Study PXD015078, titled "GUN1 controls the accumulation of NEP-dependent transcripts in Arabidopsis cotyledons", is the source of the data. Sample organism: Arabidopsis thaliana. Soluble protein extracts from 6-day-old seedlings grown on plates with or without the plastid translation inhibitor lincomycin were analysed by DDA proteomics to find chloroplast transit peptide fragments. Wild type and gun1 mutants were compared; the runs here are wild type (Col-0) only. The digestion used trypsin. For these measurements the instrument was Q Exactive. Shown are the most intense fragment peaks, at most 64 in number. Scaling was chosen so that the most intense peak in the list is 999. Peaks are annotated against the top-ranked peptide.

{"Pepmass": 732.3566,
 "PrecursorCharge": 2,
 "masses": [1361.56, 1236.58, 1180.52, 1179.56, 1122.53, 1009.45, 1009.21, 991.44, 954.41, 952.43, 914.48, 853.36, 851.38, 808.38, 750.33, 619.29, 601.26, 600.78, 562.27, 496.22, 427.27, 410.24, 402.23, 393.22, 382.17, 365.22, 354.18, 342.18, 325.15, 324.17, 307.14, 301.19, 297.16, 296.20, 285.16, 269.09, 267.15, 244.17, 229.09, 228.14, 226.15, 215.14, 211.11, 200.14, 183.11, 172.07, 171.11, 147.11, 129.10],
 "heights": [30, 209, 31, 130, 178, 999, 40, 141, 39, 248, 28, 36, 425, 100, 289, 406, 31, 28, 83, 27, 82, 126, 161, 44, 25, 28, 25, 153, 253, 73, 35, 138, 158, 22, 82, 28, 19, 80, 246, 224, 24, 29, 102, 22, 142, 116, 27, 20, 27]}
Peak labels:
| m/z | ion |
|---|---|
| 147.11 | y1 +K |
| 244.17 | y2 +P |
| 301.19 | y3 +G |
| 402.23 | y4 +T |
| 562.27 | y5 +C[+57.0215] |
| 619.29 | y6 +G |
| 750.33 | y7 +M |
| 851.38 | y8 +T |
| 952.43 | y9 +T |
| 1009.45 | y10 +G |
| 1122.53 | y11 +L |
| 1179.56 | y12 +G |
| 1236.58 | y13 +G |
| 228.14 | b2 +LN |
| 285.16 | b3 +G |
| 342.18 | b4 +G |
| 129.10 | y1-H2O |
| 226.15 | y2-H2O |
| 991.44 | y10-H2O |
| 496.22 | y10-H2O 2+ |
| 211.11 | b2-NH3 |
| 267.15 | b3-H2O |
| 324.17 | b4-H2O |
| 325.15 | b4-NH3 |
| 200.14 | a2 |
| 171.11 | internal-GL |
| 172.07 | internal-NG |
| 229.09 | internal-NGG |
Peptide call: LNGGLGTTMGC[+57.0215]TGPK - confident
Calculated mass: 1462.6908 Da | Share of listed intensity explained: 82% | Backbone bonds with an ion: 13 of 14 | Order not shown by the fragments: L1-N2